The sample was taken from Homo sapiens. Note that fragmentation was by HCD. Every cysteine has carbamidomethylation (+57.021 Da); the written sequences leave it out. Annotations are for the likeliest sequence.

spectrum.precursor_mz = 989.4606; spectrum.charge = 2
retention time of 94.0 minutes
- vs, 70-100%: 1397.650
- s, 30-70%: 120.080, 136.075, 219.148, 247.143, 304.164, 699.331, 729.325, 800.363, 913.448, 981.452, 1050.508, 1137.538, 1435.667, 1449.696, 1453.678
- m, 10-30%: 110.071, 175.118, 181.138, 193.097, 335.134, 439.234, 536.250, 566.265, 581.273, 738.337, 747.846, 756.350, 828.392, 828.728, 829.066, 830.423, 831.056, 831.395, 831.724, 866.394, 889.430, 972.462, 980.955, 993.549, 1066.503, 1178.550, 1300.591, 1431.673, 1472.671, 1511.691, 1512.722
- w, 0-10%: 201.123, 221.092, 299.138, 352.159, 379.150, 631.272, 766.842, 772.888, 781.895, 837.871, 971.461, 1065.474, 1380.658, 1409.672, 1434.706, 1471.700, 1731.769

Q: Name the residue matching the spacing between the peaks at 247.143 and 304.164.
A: Difference 57.021, in line with glycine (G) (residue mass 57.021).

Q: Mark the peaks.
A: immonium H at 110.071; immonium F at 120.080; immonium Y at 136.075; y1 at 175.118; int GY-CO at 193.097; a2 at 219.148; int GY at 221.092; b2 at 247.143; b3 at 304.164; int GYN at 335.134; y4 at 566.265; b5 at 581.273; y11 2+ at 699.331; y5 at 729.325; y12 2+ at 756.350; y6 at 800.363; y14 2+ at 866.394; y7 at 913.448; precursor-NH3 2+ at 980.955; precursor-NH3 2+ M+1 at 981.452; y8 at 1050.508; b9 at 1065.474; y9 at 1137.538; b10 at 1178.550; y10 at 1300.591; y11 at 1397.650; y12 at 1511.691; y14 at 1731.769

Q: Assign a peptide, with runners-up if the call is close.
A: FVGYNPYSHLAYNNYR
Probability correct: 99%